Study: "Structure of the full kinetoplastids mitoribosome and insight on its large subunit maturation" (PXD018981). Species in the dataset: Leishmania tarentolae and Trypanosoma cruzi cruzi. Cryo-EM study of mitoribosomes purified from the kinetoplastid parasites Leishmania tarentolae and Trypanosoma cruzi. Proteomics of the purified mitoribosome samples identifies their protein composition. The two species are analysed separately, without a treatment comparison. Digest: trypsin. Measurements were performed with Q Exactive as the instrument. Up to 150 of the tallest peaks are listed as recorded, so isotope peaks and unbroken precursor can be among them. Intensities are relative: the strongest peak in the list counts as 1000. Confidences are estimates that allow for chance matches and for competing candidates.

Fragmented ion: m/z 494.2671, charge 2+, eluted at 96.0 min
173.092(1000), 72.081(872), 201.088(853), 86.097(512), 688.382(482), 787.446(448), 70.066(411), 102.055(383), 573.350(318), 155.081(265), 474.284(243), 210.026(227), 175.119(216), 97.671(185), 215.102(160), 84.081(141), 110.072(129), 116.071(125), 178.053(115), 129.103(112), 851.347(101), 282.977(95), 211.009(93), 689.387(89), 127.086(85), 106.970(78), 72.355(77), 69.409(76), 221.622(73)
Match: AEVDVIWR - almost certain
Formula: C45H70N12O13
Theoretical neutral mass: 986.5185 Da
Mass error: +1.1 ppm
Backbone bonds with an ion: 5 of 7
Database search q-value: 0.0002
Protein: Uncharacterized protein (LtaPh_1507700, A0A640KDV4)
Taxon: Leishmania tarentolae
Measured neutral mass: 986.520 Da
Residues the ladder does not order: A1-E2, I6-W7
Peaks accounted for:
ion	m/z
imm. V	72.081
imm. L/I	86.097
imm. E	102.055
a2	173.092
y1	175.119
b2	201.088
internal VD	215.102
y3	474.284
y4	573.350
y5	688.382
y5 13C	689.387
y6	787.446